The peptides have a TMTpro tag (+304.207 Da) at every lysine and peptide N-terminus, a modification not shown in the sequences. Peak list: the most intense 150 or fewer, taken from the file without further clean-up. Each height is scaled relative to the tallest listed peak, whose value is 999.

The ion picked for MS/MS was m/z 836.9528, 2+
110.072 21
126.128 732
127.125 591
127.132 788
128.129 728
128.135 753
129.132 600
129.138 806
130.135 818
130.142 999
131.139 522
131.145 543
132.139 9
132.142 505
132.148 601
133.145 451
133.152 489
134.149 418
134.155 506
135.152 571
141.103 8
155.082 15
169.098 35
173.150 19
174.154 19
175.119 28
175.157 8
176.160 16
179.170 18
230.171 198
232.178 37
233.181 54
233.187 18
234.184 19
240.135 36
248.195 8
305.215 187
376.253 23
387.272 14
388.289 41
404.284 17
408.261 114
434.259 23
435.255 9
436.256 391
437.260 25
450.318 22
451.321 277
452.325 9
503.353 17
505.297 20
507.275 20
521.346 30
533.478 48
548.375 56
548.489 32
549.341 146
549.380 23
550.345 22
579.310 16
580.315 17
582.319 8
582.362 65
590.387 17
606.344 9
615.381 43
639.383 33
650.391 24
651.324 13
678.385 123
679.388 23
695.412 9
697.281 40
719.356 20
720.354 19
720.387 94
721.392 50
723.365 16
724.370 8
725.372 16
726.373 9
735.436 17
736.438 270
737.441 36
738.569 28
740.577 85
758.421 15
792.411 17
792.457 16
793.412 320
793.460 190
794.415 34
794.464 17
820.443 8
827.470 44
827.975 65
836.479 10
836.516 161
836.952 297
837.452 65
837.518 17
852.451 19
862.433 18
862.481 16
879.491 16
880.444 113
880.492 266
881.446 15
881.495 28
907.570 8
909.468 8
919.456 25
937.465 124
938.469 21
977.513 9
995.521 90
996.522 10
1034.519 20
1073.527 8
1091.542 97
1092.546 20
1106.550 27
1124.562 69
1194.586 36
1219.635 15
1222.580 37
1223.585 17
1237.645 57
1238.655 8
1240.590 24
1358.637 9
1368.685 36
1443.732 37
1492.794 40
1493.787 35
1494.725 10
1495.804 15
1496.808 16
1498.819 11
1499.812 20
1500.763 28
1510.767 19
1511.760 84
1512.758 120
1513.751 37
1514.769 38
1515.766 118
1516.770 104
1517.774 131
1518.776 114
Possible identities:
* MIEDSGPGMK: 99%
Elemental formula: C59[13C]14H123N13[15N]4O22S2
Calculated monoisotopic mass: 1671.8821 Da
Mass error: +5.3 ppm
Intensity explained: 84%
Backbone bonds with an ion: 9 of 9
Observed mass: 1671.891 Da
Stretches of unproven order: none
Fragment annotation: 130.14 = reporter ion, 130.14 = reporter ion, 129.14 = reporter ion, 127.13 = reporter ion, 128.14 = reporter ion, 126.13 = reporter ion, 128.13 = reporter ion, 132.15 = reporter ion, 129.13 = reporter ion, 127.13 = reporter ion, 135.15 = reporter ion, 131.15 = reporter ion, 131.14 = reporter ion, 134.16 = reporter ion, 132.14 = reporter ion, 133.15 = reporter ion, 133.15 = reporter ion, 134.15 = reporter ion, 436.26 = b1, 793.41 = b4, 836.95 = p^2+, 451.32 = y1, 736.44 = y4, 880.49 = y6, 793.46 = y5, 305.22 = cleaved tag, 549.34 = b2, 937.47 = b6, 678.39 = b3, 408.26 = a1, 880.44 = b5, 1091.54 = b8, 995.52 = y7, 1124.56 = y8, 837.45 = p^2+ iso1, 582.36 = y2, 1237.65 = y9, 1222.58 = b9, 737.44 = y4 iso1, 1194.59 = a9, 794.42 = b4 iso1, 639.38 = y3, 521.35 = a2, 881.50 = y6 iso1, 1106.55 = y8-H2O, 437.26 = b1 iso1, 919.46 = b6-H2O, 650.39 = a3, 679.39 = b3 iso1, 550.35 = b2 iso1, 938.47 = b6 iso1, 1034.52 = b7, 1092.55 = b8 iso1, 852.45 = a5, 862.43 = b5-H2O, 794.46 = y5 iso1, 1223.59 = b9 iso1, 862.48 = y6-H2O, 881.45 = b5 iso1, 155.08 = int. GP, 1219.64 = y9-H2O, 996.52 = y7 iso1, 977.51 = y7-H2O, 132.14 = reporter ion, 452.33 = y1 iso1, 1073.53 = b8-H2O, 1238.66 = y9 iso1, 909.47 = a6

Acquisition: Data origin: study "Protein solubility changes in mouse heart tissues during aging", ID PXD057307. The sample is from Mus musculus. Tissue fractions run on short SDS gels, in-gel trypsin digestion, 18-plex TMT labeling, pooled, basic pH reverse phase fractionation, nano C18 90 min gradient, Q Exactive HF data-dependent acquisition with HCD. Recorded for this sample: material: heart tissue; fraction: 31. The proteins had been digested by trypsin. Spectra were acquired by HCD fragmentation; the instrument was Q Exactive HF.